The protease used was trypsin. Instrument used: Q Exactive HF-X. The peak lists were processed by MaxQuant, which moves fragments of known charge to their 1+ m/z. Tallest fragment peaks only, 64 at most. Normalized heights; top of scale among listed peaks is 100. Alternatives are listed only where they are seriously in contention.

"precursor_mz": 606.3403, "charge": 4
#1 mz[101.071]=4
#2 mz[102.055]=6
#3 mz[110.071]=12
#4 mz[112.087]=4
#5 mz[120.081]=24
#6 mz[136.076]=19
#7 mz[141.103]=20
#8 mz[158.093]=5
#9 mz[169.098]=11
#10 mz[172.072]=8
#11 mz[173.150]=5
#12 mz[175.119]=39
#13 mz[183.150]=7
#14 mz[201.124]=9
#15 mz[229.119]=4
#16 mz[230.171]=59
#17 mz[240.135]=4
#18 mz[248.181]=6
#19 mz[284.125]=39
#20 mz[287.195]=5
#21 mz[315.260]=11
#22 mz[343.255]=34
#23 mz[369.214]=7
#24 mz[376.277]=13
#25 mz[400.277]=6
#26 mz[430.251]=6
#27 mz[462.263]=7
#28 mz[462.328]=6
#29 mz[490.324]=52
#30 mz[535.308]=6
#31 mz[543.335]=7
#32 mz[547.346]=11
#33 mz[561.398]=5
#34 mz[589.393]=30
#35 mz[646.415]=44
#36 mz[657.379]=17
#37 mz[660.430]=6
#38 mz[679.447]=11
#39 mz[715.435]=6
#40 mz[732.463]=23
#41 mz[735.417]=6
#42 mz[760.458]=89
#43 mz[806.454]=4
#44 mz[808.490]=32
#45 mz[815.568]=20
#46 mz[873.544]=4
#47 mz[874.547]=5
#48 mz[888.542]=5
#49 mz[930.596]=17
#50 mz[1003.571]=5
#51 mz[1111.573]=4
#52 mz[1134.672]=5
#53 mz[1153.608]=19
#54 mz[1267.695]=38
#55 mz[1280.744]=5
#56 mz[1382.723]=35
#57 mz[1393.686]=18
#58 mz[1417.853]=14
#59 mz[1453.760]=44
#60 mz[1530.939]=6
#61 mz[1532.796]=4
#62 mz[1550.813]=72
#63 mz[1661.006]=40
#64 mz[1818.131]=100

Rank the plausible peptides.
(+229.16)-LFVGNLPADITEDEFK(+229.16)R (prob. 0.99)

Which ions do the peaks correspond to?
175.119 is y1, 679.447 is y3, 808.490 is y4, 462.263 is y5++, 1153.608 is y7, 343.255 is b1, 490.324 is b2, 589.393 is b3, 646.415 is b4, 760.458 is b5, 873.544 is b6, 158.093 is y1-NH3, 1532.796 is y11-NH3, 315.260 is a1, 462.328 is a2, 561.398 is a3, 732.463 is a5, 284.125 is int(PAD), 102.055 is imm E, 112.087 is imm R-NH3, 120.081 is imm F, 230.171 is whole tag, 874.547 is b6 iso1

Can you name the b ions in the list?
b1, b2, b3, b4, b5 and b6.

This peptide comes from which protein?
Splicing factor, proline- and glutamine-rich (SFPQ, P23246), residues 299 to 315.